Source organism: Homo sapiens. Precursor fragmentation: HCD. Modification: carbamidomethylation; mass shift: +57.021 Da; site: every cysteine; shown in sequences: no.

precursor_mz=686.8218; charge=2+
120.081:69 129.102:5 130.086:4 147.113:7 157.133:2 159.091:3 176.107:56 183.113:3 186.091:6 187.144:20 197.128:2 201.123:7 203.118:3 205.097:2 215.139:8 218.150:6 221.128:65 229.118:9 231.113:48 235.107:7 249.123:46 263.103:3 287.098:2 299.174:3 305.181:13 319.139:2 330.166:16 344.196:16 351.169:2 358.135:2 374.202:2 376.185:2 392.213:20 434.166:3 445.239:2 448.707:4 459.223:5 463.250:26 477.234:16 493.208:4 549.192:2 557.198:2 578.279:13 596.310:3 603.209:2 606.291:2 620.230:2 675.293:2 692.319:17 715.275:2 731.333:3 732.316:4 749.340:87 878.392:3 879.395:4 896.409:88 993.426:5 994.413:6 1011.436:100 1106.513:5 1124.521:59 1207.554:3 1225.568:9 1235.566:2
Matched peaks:
  147.113 y1 +K
  218.150 y2 +A
  305.181 y3 +S
  392.213 y4 +S
  463.250 y5 +A
  578.279 y6 +D
  692.319 y7 +N
  749.340 y8 +G
  896.409 y9 +F
  448.707 y9 2+
  1011.436 y10 +D
  1124.521 y11 +L
  1225.568 y12 +T
  249.123 b2 +FT
  477.234 b4 +LD
  129.102 y1-H2O
  130.086 y1-NH3
  201.123 y2-NH3
  374.202 y4-H2O
  445.239 y5-H2O
  675.293 y7-NH3
  731.333 y8-H2O
  732.316 y8-NH3
  878.392 y9-H2O
  993.426 y10-H2O
  994.413 y10-NH3
  1106.513 y11-H2O
  1207.554 y12-H2O
  231.113 b2-H2O
  344.196 b3-H2O
  459.223 b4-H2O
  606.291 b5-H2O
  221.128 a2
  187.144 int. TL-CO
  197.128 int. TL-H2O
  205.097 int. FG
  215.139 int. TL
  229.118 int. LD
  235.107 int. DF-CO
  263.103 int. DF
  287.098 int. GND
  319.139 int. FGN
  330.166 int. TLD
  358.135 int. GNDA
  376.185 int. LDF
  434.166 int. DFGN
  120.081 imm(F)
  879.395 y9-H2O 13C
Assignment: FTLDFGNDASSAK
Confidence: very high, 99%
Modified residues: none
Mass error: -1.2 ppm
Matched intensity: 90%
Protein: Programmed cell death protein 2-like (PDCD2L, Q9BRP1)
Residues: 142-154
Organism: Homo sapiens
Residues the ladder does not order: none